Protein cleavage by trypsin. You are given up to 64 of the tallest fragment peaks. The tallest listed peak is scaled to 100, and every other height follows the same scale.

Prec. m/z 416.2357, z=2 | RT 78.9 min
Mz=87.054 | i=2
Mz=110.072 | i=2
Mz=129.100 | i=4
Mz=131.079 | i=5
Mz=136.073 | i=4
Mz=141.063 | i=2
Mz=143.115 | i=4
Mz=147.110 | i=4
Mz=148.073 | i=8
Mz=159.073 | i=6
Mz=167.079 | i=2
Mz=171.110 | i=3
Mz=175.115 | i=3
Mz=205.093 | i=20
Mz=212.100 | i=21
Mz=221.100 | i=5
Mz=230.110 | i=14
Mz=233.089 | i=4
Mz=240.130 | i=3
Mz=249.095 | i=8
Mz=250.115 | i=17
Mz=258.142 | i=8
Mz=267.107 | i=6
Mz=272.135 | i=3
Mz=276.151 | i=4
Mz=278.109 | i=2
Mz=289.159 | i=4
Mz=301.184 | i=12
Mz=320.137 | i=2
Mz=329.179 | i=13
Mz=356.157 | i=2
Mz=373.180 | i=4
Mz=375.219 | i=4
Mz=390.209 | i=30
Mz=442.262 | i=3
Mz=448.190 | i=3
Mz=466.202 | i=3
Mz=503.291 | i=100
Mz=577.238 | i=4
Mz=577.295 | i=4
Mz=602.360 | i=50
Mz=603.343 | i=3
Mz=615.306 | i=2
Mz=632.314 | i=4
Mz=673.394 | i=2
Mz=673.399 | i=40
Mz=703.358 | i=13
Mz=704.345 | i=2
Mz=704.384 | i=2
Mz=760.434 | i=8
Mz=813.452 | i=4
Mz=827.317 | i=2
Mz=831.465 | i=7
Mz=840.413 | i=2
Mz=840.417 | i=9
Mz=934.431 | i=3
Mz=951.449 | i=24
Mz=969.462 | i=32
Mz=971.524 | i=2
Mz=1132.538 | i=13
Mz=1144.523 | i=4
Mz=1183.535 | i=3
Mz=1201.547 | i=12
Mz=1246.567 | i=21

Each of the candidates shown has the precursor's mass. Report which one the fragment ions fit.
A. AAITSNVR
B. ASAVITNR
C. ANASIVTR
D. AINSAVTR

B
A count of matched b and y ions gives 1 for A, 9 for B, 1 for C and 1 for D.

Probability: 0.99
Fragment ions: y2 = 289.16, y3 = 390.21, y4 = 503.29, y5 = 602.36, y6 = 673.40, y7 = 760.43, b3 = 230.11, b4 = 329.18, b5 = 442.26, y2-NH3 = 272.14, y3-NH3 = 373.18, b3-H2O = 212.10, a2 = 131.08, a4 = 301.18, p = 831.47, int AV = 171.11, int SAV = 258.14, N immonium = 87.05